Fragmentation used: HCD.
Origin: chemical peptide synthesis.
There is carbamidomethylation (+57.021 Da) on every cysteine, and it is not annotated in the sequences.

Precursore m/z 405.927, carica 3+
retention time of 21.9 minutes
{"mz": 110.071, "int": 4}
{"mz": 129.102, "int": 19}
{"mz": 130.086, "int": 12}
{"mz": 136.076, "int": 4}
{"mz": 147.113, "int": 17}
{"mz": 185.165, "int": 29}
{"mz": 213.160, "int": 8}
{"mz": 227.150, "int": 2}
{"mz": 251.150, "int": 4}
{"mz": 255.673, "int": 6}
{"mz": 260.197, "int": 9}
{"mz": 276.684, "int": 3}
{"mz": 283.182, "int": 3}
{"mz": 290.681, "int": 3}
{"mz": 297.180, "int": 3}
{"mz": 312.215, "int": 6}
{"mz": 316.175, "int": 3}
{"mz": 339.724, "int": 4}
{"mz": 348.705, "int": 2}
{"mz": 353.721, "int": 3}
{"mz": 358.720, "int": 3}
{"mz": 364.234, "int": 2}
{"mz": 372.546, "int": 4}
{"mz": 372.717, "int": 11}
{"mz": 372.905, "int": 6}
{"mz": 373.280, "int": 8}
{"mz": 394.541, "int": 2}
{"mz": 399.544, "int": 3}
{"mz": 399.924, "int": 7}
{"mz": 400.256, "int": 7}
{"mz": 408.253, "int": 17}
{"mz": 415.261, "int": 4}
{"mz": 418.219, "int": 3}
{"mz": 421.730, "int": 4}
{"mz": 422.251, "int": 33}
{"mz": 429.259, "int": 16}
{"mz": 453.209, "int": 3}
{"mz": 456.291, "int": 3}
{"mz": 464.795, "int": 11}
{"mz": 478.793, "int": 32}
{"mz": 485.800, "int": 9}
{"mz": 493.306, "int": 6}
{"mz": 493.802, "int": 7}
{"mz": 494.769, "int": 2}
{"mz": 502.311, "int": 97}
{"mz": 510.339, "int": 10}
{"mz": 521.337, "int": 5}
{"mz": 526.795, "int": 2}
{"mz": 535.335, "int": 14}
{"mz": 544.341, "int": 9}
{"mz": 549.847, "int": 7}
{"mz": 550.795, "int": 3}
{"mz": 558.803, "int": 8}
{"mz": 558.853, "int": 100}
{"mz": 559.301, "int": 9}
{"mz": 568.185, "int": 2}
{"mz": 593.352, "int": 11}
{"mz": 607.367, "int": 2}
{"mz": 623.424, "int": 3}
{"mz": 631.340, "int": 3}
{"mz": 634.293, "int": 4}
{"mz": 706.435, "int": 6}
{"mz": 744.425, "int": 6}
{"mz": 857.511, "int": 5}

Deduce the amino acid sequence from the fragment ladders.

Converting the precursor at m/z 405.927 (3+) to neutral mass gives 1214.759 Da.

The y ions, taken from the C-terminus, build up from water plus a proton (19.018):
y1 147.113: +128.095 = K
y2 260.197: +113.084 = L/I
y3 373.280: +113.083 = L/I
y4 510.339: +137.059 = H
y5 623.424: +113.085 = L/I
Last y -> MH+ (whole peptide): 592.34 = an unassigned stretch

b series | from N-terminus | start H+ (1.007):
b2 213.160: +212.153 = a gap that may be L/I + V (this step gives no order)
b4 456.291: +243.131 = a gap that may be D + K, or R + S (this step gives no order)
b5 593.352: +137.061 = H
b6 706.435: +113.083 = L/I

What the steps support is {212.153}{243.131}HLHLLK; they leave the rest open. L is written for L/I.

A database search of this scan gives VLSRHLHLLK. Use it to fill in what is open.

- VL: calculated 212.152, observed 212.153
- SR: calculated 243.133, observed 243.131
The peptide's calculated mass is 1214.761 Da.

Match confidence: very high
What each peak is: 110.071: immonium H, 129.102: y1-H2O, 130.086: y1-NH3, 147.113: y1, 185.165: a2, 213.160: b2, 251.150: internal-HL, 255.673: y4²⁺, 260.197: y2, 297.180: b5²⁺, 312.215: y5²⁺, 353.721: b6²⁺, 364.234: internal-LHL, 372.905: y9³⁺, 373.280: y3, 399.924: precursor-H2O³⁺, 400.256: precursor-NH3³⁺, 422.251: b7²⁺, 456.291: b4, 478.793: b8²⁺, 493.802: y8-NH3²⁺, 502.311: y8²⁺, 510.339: y4, 535.335: b9²⁺, 549.847: y9-H2O²⁺, 558.853: y9²⁺, 593.352: b5, 623.424: y5, 706.435: b6